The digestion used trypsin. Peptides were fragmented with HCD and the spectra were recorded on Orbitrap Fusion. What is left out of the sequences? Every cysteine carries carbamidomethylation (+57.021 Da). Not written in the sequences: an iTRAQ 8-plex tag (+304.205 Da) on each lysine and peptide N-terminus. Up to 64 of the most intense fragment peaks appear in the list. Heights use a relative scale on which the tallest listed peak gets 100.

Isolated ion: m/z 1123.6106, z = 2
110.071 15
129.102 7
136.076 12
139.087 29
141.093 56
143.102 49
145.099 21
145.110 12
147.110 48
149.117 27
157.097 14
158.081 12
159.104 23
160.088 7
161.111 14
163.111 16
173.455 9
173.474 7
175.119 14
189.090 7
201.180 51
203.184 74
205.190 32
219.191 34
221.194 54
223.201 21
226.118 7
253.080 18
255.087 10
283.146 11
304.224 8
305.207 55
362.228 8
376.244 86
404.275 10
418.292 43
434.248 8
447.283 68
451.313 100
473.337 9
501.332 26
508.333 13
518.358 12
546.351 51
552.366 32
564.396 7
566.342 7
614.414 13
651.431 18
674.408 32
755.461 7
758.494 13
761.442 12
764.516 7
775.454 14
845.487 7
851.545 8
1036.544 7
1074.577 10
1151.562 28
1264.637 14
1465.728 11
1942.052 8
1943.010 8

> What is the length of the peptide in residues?
It contains 15 residues.

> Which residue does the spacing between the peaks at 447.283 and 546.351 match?
The gap amounts to 99.068; the matching residue is valine (V) at residue mass 99.068.

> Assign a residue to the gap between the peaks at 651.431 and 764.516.
With a residue mass of 113.084, leucine or isoleucine (L/I) matches the gap of 113.085.

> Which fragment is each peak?
y1 +K	451.313
y2 +T	552.366
y3 +V	651.431
y4 +L	764.516
y5 +S	851.545
b1 +A	376.244
b2 +A	447.283
b3 +V	546.351
b4 +Q	674.408
b5 +T	775.454
b7 +TC	1036.544
b8 +D	1151.562
b9 +L	1264.637
a3	518.358

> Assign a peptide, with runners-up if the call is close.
{"AAVQTTCDLMSLVTK": "confident"}

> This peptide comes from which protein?
Phosphorylase b kinase regulatory subunit (PHKA1, F1RPM0), residues 691 to 705; it is shared, with other genes numbering 13.